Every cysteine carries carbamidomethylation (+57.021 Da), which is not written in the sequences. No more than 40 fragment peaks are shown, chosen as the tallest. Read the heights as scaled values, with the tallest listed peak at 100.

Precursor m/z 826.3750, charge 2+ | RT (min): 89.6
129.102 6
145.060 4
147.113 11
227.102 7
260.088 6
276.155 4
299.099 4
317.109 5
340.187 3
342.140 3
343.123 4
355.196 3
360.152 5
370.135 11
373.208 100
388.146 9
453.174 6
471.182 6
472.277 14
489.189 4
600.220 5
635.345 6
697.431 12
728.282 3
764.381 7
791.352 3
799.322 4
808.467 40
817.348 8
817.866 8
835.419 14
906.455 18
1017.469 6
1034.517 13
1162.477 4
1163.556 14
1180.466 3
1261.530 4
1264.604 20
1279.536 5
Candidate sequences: {"SGDGATEQAAEYVPEK": "confident"}
Mods: none | Elemental formula: C69H106N18O29 | Theoretical neutral mass: 1650.7373 Da | Error: -1.1 ppm | Share of listed intensity explained: 79% | Bond coverage: 14 of 15 | Organism: Homo sapiens | Observed mass: 1650.735 Da
Labelled peaks:
129.102 6 y1-H2O
145.060 4 b2
147.113 11 y1
227.102 7 internal-PE
260.088 6 b3
276.155 4 y2
299.099 4 b4-H2O
317.109 5 b4
340.187 3 ?
342.140 3 ?
343.123 4 ?
355.196 3 y3-H2O
360.152 5 a5
370.135 11 b5-H2O
373.208 100 y3
388.146 9 b5
453.174 6 ?
471.182 6 b6-H2O
472.277 14 y4
489.189 4 b6
600.220 5 b7-H2O
635.345 6 y5
697.431 12 ?
728.282 3 b8-H2O
764.381 7 y6
791.352 3 ?
799.322 4 b9-H2O
808.467 40 ?
817.348 8 ?
817.866 8 p-NH3++
835.419 14 y7
906.455 18 y8
1017.469 6 ?
1034.517 13 y9
1162.477 4 ?
1163.556 14 y10
1180.466 3 b12
1261.530 4 b13-H2O
1264.604 20 y11
1279.536 5 b13

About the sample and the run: Biological source: Homo sapiens. Recorded for this sample: material: cell line; strain: 59M. The protease used was trypsin. Peptide fragmentation: HCD.